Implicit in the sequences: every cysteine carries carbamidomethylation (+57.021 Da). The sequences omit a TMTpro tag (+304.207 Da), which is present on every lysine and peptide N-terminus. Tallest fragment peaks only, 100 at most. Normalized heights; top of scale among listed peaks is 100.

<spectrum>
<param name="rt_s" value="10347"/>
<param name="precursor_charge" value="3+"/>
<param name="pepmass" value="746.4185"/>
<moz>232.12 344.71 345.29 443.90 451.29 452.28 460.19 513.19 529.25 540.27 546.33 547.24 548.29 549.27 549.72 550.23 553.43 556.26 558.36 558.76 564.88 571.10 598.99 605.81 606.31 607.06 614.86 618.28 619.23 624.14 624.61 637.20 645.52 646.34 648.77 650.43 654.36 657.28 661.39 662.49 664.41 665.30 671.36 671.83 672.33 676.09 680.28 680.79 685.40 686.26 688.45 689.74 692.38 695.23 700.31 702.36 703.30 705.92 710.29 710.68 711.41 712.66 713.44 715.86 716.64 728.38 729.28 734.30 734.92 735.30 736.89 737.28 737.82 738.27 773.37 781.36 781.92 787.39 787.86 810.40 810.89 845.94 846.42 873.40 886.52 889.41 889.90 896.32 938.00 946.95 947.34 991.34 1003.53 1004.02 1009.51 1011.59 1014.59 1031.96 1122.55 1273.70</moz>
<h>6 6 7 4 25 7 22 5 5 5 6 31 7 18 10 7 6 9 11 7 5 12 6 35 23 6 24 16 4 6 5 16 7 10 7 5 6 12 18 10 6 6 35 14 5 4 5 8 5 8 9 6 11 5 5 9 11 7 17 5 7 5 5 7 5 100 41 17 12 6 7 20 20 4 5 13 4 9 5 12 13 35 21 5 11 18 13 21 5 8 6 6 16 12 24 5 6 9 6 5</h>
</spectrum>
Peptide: LQAAVVQTLIDYASDIGR - 99%
Elemental formula: C93[13C]7H166N24[15N]2O31 | Monoisotopic mass: 2236.2388 Da | Precursor error: -2.3 ppm | Intensity explained: 33% | Species: Homo sapiens | Residues whose order the peaks leave open: L1-Q2
Peak identities:
mz,ion
605.81,b9-H2O++
671.36,b10++
845.94,b13++
547.24,y5
1009.51,y9
614.86,b9++
460.19,y4
896.32,y8
889.41,b14++
618.28,y6
1003.53,b16++
781.36,y7
810.40,b12++
886.52,b6
787.39,b5
1031.96,b17++
688.45,b4
946.95,b15++
548.29,y5 M+1
1014.59,b7
546.33,b2
1122.55,y10
232.12,y2
619.23,y6 M+1

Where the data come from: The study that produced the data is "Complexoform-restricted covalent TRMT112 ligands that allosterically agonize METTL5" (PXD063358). Sampled organism(s): Homo sapiens. Experimental condition: strain: Ramos; material: cells; extract: streptavidin enrichment of probe-labelled proteins (protein-directed ABPP); method: TMT multiplex, MS3, Orbitrap; multiplexed conditions: DMSO or competitors FWG-1A, FWG-1B, FWG-2A, FWG-2B (50 µM, 3 h) followed by alkyne probes FWG-3A, FWG-3B, FWG-4A, FWG-4B (10 µM, 1 h); fraction: 10. Protease for the digest: trypsin. The peptide ions were fragmented by CID. Fragments were measured at unit resolution, so match them within 0.5 m/z.